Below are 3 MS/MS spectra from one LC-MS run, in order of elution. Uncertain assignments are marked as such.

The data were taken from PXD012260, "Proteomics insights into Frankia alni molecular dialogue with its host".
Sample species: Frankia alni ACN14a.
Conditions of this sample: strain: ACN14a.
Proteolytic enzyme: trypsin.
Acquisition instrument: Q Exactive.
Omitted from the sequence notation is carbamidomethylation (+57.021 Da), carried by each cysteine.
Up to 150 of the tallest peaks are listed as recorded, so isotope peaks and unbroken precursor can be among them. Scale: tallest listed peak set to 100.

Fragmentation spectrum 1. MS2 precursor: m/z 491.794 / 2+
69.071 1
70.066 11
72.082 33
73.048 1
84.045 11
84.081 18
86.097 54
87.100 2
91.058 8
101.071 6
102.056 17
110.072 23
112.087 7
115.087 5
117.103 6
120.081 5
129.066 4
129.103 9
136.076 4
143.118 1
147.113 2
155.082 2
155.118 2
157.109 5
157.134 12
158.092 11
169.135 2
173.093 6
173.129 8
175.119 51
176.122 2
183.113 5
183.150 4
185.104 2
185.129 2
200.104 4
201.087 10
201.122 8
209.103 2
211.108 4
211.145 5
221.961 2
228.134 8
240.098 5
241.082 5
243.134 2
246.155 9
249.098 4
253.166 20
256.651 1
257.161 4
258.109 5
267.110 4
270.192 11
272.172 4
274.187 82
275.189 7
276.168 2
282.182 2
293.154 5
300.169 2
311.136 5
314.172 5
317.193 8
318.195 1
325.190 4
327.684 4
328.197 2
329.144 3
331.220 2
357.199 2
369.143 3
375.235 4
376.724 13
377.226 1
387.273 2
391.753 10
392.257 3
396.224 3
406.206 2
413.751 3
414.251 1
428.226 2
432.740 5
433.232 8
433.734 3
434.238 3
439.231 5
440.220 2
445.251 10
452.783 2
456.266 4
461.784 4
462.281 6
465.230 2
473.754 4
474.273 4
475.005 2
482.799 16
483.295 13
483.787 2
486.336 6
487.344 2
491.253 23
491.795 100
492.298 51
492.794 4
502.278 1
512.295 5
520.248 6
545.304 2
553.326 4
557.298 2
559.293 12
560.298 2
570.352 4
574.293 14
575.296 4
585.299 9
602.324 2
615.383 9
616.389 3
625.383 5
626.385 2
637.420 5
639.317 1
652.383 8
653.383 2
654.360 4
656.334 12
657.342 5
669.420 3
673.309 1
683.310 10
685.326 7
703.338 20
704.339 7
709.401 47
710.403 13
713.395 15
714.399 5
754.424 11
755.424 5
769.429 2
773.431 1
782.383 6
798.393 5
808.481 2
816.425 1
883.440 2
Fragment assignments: 491.795 (precursor 2+) | 86.097 (L/I immonium) | 492.298 (precursor 2+ isotope) | 175.119 (y1) | 72.082 (V immonium) | 102.056 (E immonium) | 158.092 (y1-NH3) | 84.045 (E-H2O immonium) | 70.066 (P immonium) | 391.753 (y7 2+) | 201.087 (b2) | 652.383 (y6-NH3) | 112.087 (R-NH3 immonium) | 173.093 (a2) | 157.109 (y1-H2O) | 314.172 (b3) | 456.266 (y8 2+) | 272.172 (y2) | 553.326 (y5-NH3) | 570.352 (y5) | 669.420 (y6) | 392.257 (y7 2+ isotope) | 396.224 (b8-NH3 2+) | 176.122 (y1 isotope) | 87.100 (L/I immonium isotope) | 653.383 (y6-NH3 isotope) | 808.481 (b8)
Hits:
1. AELVAARPR, probability 75%
Further peaks fit a co-eluting peptide: KQAQEAIEEQAAR, 3+, precursor 491.25. Ions: 246.155 (y2) | 257.161 (b2) | 317.193 (y3) | 328.197 (b3) | 445.251 (y4) | 574.293 (y5) | 585.299 (b5) | 656.334 (b6) | 703.338 (y6) | 816.425 (y7)

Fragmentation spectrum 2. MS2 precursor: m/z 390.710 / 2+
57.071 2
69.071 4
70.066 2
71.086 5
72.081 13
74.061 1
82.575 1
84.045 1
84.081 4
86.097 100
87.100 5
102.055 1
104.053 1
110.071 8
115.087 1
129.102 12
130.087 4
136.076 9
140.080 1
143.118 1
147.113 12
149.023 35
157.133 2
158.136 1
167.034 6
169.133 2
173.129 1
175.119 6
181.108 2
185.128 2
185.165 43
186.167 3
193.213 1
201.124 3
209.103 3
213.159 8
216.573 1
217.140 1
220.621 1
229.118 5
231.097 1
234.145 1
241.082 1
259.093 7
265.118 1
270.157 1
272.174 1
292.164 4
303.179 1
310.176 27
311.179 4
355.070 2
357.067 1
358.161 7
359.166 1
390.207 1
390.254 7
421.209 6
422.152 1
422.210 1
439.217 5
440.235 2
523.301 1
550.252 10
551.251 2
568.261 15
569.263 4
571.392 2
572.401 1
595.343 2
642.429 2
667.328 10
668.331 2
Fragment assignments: no assignments
Hits: unknown

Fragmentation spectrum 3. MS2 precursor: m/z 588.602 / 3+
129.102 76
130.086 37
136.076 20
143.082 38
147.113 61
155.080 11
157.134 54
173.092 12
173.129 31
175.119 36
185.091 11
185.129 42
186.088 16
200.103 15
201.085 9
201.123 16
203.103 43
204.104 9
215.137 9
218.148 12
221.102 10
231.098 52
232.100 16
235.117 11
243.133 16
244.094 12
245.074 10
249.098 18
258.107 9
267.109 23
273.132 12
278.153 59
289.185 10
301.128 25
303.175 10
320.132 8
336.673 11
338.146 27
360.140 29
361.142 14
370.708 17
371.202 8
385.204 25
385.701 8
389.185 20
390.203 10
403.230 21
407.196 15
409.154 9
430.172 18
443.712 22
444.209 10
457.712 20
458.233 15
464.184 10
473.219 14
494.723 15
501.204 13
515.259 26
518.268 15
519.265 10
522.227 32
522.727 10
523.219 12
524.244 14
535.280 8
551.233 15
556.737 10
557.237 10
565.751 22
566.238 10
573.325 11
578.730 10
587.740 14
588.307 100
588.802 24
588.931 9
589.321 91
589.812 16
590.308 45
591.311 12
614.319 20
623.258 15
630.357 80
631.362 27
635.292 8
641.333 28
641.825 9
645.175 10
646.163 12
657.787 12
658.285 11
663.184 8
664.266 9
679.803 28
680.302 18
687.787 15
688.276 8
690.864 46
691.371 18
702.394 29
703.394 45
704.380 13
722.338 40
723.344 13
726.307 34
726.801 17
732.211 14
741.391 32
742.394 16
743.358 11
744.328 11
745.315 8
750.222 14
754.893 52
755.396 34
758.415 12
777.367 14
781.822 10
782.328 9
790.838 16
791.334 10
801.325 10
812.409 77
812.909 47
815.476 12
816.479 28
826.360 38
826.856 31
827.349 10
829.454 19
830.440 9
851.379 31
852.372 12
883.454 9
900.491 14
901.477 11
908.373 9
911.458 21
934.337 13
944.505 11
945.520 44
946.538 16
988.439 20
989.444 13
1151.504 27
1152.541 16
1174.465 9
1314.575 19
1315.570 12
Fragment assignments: no assignments
Hits: no peptide assigned